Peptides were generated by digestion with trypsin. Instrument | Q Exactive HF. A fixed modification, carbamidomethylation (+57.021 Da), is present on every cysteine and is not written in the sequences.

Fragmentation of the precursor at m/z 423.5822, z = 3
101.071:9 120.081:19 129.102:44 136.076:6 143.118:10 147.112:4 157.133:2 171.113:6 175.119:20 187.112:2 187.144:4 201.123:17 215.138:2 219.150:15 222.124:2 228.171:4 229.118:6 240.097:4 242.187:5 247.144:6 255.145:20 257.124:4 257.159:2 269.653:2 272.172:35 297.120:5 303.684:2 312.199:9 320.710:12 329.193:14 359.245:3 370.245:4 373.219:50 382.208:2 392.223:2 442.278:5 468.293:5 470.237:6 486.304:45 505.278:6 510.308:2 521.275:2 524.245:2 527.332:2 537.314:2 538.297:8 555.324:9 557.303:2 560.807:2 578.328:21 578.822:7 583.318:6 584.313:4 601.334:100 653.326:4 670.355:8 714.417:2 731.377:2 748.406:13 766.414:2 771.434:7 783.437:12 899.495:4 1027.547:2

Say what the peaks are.
175.119 -> y1+ +R | 272.172 -> y2+ +P | 373.219 -> y3+ +T | 187.112 -> y3++ | 486.304 -> y4+ +I | 601.334 -> y5+ +D | 714.417 -> y6+ +L | 771.434 -> y7+ +G | 899.495 -> y8+ +Q | 1027.547 -> y9+ +Q | 578.328 -> y10++ +K | 242.187 -> b2+ +IK | 370.245 -> b3+ +Q | 555.324 -> b5+ +QG | 783.437 -> b7+ +LD | 392.223 -> b7++ | 255.145 -> y2-NH3+ | 468.293 -> y4-H2O+ | 583.318 -> y5-H2O+ | 505.278 -> y9-H2O++ | 537.314 -> b5-H2O+ | 538.297 -> b5-NH3+ | 269.653 -> b5-NH3++ | 766.414 -> b7-NH3+ | 527.332 -> a5+ | 143.118 -> internal-GL-CO | 171.113 -> internal-GL | 187.144 -> internal-IT-CO | 201.123 -> internal-LD-CO | 215.138 -> internal-IT | 229.118 -> internal-LD | 257.124 -> internal-QQ | 257.159 -> internal-KQ | 101.071 -> Q immonium

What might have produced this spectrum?
1. IKQQGLDITPR: 0.99

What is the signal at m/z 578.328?
Peak m/z 578.328 -> y10++: the last 10 residues (KQQGLDITPR), charge 2+.

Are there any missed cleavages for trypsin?
1 found, after K2.

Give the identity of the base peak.
At m/z 601.334 the ion is y5+, which denotes the last 5 residues (DITPR), charge 1+.